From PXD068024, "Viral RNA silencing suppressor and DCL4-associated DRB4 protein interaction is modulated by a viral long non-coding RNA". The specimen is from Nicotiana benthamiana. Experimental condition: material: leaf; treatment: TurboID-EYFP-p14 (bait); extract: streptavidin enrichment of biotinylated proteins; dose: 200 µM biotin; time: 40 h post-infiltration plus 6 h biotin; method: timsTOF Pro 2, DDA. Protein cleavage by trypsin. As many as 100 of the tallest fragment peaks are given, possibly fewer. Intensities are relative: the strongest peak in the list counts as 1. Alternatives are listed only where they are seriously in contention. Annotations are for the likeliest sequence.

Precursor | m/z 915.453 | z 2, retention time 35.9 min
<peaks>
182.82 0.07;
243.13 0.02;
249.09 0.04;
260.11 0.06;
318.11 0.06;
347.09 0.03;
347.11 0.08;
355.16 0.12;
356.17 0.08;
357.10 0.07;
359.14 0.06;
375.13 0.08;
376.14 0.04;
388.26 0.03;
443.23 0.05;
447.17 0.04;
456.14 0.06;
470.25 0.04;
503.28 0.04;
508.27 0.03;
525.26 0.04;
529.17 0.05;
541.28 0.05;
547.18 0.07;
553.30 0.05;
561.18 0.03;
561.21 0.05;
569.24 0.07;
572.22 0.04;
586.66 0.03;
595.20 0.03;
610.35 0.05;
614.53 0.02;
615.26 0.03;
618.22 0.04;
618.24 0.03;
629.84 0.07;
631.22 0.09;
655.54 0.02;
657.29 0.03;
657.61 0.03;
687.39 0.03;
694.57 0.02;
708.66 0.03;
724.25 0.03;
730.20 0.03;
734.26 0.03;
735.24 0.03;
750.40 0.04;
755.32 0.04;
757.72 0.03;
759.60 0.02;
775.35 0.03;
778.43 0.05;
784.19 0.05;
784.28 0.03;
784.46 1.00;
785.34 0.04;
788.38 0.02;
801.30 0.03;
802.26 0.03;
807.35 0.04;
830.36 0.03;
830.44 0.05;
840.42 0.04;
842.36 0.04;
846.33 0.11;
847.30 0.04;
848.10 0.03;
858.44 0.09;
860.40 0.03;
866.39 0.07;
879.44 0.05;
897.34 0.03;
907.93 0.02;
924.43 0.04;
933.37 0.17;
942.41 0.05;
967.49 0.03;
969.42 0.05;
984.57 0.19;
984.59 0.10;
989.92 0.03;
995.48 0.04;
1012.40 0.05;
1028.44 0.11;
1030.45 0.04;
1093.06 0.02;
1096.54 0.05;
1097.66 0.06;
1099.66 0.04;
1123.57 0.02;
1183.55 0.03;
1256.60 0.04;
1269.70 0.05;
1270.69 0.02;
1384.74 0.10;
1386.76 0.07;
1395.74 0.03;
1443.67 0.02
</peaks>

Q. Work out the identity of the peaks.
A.
m/z 388.26: y4+
m/z 687.39: y7+
m/z 784.46: y8+
m/z 984.57: y10+
m/z 1097.66: y11+
m/z 1269.70: y13+
m/z 1384.74: y14+
m/z 347.11: b3+
m/z 618.22: b6+
m/z 846.33: b8+
m/z 933.37: b9+
m/z 1028.44: b10-H2O+

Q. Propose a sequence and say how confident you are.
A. DAC(cam)VDGDLSIPEAVAAVK 99%

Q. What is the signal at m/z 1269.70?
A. Peak at m/z 1269.70, assigned y13+: the last 13 residues (GDLSIPEAVAAVK), charge 1+.

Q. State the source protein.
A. Protein fluG (LOC107797053, A0AC58U1Q0, Nicotiana tabacum), residues 350 to 367.